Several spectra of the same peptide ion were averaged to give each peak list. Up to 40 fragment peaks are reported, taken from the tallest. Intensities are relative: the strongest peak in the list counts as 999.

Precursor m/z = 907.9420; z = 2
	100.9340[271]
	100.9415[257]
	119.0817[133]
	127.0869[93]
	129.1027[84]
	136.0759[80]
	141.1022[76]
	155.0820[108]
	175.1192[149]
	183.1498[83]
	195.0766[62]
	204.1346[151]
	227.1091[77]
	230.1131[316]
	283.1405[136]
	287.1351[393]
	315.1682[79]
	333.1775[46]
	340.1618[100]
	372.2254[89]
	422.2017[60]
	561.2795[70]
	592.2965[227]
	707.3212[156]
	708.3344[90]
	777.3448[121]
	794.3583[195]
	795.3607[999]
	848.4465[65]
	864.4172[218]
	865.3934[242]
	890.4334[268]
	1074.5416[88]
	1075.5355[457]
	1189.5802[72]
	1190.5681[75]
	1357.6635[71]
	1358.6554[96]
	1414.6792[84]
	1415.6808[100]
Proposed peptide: TQGLGPAN(deam)PIASN(deam)STAEGK, confident, 99%
Modifications: deamidation on N8 and deamidation on N13
Molecular formula: C75H123N21O31
Theoretical neutral mass: 1813.8694 Da
Backbone bonds with an ion: 12 of 18
From protein: Probable lipoprotein YiaD (yiaD, P37665)
Location: 188-206
Organism: Escherichia coli
Stretches of unproven order: T1-Q2, P6-A7, P9-I10, S14-A16, G18-K19
Fragment assignments: internal-GP-CO = 127.0869 | y1-H2O = 129.1027 | internal-GP = 155.0820 | y2 = 204.1346 | b2 = 230.1131 | b3 = 287.1351 | y3-H2O = 315.1682 | y3 = 333.1775 | y6 = 592.2965 | y7 = 707.3212 | y15^2 = 708.3344 | y8-NH3 = 777.3448 | y8 = 794.3583 | y9 = 865.3934 | y11 = 1075.5355 | y12 = 1190.5681 | y14 = 1358.6554 | y15 = 1415.6808

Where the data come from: The sample material stems from Escherichia coli. For these spectra the fragmentation method was HCD.